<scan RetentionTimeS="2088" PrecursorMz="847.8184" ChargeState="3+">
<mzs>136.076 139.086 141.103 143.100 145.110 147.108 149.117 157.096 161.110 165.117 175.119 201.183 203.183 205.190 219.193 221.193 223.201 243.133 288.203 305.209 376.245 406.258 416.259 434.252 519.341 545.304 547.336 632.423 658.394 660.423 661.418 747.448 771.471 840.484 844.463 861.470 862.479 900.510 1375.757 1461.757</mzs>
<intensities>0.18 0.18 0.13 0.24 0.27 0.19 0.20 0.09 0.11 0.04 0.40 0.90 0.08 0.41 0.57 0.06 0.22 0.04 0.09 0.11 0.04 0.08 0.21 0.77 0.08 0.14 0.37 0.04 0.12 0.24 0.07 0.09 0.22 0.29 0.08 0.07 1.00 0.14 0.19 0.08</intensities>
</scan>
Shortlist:
- [iTRAQ8plex]-ELLSDPSYK[iTRAQ8plex]ELLEQLR (prob. 99%)
Modified residues: an iTRAQ 8-plex tag on the N-terminus and an iTRAQ 8-plex tag on K9 | Formula: C100[13C]14H189N27[15N]2O35 | Precursor mass error: +0.9 ppm | Matched intensity: 52% | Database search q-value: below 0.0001 | Neutral mass: 2540.433 Da
Peak assignments: 136.08 Imm-Y | 175.12 y1 | 243.13 internal-EL | 288.20 y2 | 406.26 a1 | 416.26 y3 | 434.25 b1 | 519.34 a2 | 545.30 y4 | 547.34 b2 | 632.42 a3 | 658.39 y5 | 660.42 b3 | 747.45 b4 | 771.47 y6 | 840.48 y11^2 | 844.46 b5-H2O | 862.48 b5 | 900.51 y7

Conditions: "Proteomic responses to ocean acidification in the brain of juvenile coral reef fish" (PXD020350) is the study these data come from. The biological source of the sample is Acanthochromis polyacanthus. Digestion protease: trypsin. MS instrument: Q Exactive HF.